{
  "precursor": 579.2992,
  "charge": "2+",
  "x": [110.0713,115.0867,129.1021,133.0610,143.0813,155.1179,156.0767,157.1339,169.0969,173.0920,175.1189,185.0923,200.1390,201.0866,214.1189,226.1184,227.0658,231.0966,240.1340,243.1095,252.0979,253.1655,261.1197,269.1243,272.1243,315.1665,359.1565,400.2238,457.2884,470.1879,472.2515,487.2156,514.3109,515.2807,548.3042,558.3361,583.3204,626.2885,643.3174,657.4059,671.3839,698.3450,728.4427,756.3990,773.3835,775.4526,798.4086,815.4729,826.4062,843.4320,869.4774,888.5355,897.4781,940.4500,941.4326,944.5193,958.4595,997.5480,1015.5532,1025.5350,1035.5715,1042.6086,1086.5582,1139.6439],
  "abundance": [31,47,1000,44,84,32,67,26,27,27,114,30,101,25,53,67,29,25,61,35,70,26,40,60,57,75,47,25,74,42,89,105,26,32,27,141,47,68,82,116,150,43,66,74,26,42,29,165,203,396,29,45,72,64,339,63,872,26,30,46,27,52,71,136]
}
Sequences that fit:
1) AKDSLRPEQN (secure)
PTMs: none; Molecular formula: C47H80N16O18; Calculated mass: 1156.5836 Da; Explained intensity: 49%; Termini: one end was not made by the enzyme; Residues the ladder does not order: P7-E8
Marked peaks:
y8+ 958.4595
y7+ 843.4320
y8-NH3+ 941.4326
y7-NH3+ 826.4062
b6+ 671.3839
y4+ 487.2156
b2+ 200.1390
int. DSLR 472.2515
y5+ 643.3174
b3+ 315.1665
y6+ 756.3990
b8+ 897.4781
y9+ 1086.5582
y5-NH3+ 626.2885
y8-H2O+ 940.4500
b9+ 1025.5350
y1+ 133.0610
y4-NH3+ 470.1879
y2+ 261.1197
y2-H2O+ 243.1095
b5+ 515.2807
a9+ 997.5480

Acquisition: Origin (species): Caenorhabditis elegans. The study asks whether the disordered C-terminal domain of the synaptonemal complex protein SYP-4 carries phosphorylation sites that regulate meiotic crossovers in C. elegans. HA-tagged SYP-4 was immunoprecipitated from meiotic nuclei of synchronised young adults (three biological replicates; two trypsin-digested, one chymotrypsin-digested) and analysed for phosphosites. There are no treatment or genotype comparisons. Experimental condition: strain: syp-4::ha(ie29); gfp::cosa-1(meIs8); genotype: HA-tagged SYP-4, GFP-tagged COSA-1; material: meiotic nuclei from germline; time: young adult (48 hours after L1); medium: peptone-enriched nematode growth medium with E. coli OP50; treatment: bait: anti-HA antibody (SYP-4::HA); extract: anti-HA immunoprecipitation, in-gel digestion. Digest: chymotrypsin.